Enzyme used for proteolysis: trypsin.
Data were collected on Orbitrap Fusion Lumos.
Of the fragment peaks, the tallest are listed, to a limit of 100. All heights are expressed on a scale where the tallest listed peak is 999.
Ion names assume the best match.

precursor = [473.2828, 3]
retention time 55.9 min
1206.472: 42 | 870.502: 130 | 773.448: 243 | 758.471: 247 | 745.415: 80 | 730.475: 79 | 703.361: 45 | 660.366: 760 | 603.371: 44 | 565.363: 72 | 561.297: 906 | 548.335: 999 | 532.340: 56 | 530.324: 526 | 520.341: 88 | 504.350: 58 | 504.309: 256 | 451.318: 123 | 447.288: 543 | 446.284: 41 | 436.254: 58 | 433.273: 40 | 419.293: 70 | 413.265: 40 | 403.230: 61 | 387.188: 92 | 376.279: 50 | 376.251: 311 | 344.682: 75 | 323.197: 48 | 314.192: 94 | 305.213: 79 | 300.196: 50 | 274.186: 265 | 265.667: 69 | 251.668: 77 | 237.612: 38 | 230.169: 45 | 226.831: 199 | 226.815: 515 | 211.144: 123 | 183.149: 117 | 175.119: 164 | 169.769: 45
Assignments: 175.119 [y1+] | 274.186 [y2+] | 403.230 [y3+] | 561.297 [y5+] | 660.366 [y6+] | 773.448 [y7+] | 870.502 [y8+] | 376.251 [b1+] | 447.288 [b2+] | 548.335 [b3+] | 758.471 [b5+] | 530.324 [b3-H2O+] | 419.293 [a2+] | 520.341 [a3+] | 730.475 [a5+] | 183.149 [int(PL-CO)] | 211.144 [int(PL)] | 387.188 [int(VSAE)] | 305.213 [intact tag]
Peptide: [+304.2071]-AATPLVSAEVR
Confidence in the match: almost certain
Molecular formula: C56[13C]7H109N15[15N]2O19
Error: +0.3 ppm
Share of listed intensity explained: 72%
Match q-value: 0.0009